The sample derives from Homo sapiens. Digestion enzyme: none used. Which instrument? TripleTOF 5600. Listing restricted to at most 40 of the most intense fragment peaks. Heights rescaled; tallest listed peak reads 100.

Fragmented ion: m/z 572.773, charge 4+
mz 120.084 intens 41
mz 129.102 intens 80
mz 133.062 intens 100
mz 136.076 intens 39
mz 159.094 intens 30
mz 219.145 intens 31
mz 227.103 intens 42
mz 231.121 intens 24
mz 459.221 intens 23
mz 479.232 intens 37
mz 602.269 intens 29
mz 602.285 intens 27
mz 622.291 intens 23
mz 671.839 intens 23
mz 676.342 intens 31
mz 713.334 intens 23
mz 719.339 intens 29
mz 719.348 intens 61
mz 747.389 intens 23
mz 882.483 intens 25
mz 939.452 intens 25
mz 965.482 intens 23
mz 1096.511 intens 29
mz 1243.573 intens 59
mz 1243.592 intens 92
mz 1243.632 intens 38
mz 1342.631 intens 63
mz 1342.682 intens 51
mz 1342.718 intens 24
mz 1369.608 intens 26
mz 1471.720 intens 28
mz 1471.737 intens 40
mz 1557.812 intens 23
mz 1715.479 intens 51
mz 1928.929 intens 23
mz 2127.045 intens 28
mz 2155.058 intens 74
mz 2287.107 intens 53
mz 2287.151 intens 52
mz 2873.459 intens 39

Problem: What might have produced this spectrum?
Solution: SGSKHLHYWFVESQKDPEN (prob. 99%)

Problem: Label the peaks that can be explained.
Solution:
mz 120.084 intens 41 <immonium F>
mz 129.102 intens 80 <none>
mz 133.062 intens 100 <y1>
mz 136.076 intens 39 <immonium Y>
mz 159.094 intens 30 <immonium W>
mz 219.145 intens 31 <none>
mz 227.103 intens 42 <none>
mz 231.121 intens 24 <none>
mz 459.221 intens 23 <int(SQKD)>
mz 479.232 intens 37 <b5-H2O>
mz 602.269 intens 29 <none>
mz 602.285 intens 27 <y5>
mz 622.291 intens 23 <none>
mz 671.839 intens 23 <b11^2+>
mz 676.342 intens 31 <b17^3+>
mz 713.334 intens 23 <none>
mz 719.339 intens 29 <none>
mz 719.348 intens 61 <b18^3+>
mz 747.389 intens 23 <b7>
mz 882.483 intens 25 <none>
mz 939.452 intens 25 <none>
mz 965.482 intens 23 <b16^2+>
mz 1096.511 intens 29 <b9>
mz 1243.573 intens 59 <none>
mz 1243.592 intens 92 <b10>
mz 1243.632 intens 38 <none>
mz 1342.631 intens 63 <none>
mz 1342.682 intens 51 <b11>
mz 1342.718 intens 24 <none>
mz 1369.608 intens 26 <none>
mz 1471.720 intens 28 <b12>
mz 1471.737 intens 40 <none>
mz 1557.812 intens 23 <none>
mz 1715.479 intens 51 <none>
mz 1928.929 intens 23 <y15>
mz 2127.045 intens 28 <y17-NH3>
mz 2155.058 intens 74 <none>
mz 2287.107 intens 53 <none>
mz 2287.151 intens 52 <none>
mz 2873.459 intens 39 <none>